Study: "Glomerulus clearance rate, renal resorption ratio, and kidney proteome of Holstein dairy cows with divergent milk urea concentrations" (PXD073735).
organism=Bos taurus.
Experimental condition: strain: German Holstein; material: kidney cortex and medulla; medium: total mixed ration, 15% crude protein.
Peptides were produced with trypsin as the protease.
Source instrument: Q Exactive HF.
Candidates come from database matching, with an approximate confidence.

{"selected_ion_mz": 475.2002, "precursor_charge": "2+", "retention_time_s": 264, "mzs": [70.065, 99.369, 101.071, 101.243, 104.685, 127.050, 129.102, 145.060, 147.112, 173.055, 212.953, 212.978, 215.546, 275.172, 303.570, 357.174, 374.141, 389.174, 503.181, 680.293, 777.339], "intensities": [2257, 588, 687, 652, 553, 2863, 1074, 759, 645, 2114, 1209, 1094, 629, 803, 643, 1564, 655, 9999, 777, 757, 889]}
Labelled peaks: 147.112 [y1+], 275.172 [y2+], 680.293 [y5+], 777.339 [y6+], 389.174 [y6++], 173.055 [b2+], 129.102 [y1-H2O+], 357.174 [y6-CH4SO++], 145.060 [a2+], 503.181 [internal PEM[Oxidation]E], 70.065 [P immonium], 101.071 [Q immonium]
Sequence: GDPEM[Oxidation]EQK
Posterior probability: 99%
Runners-up: none found
Molecular formula: C37H60N10O17S
Precursor error: -0.0 ppm
Intensity explained: 72%
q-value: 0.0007
Species: Bos taurus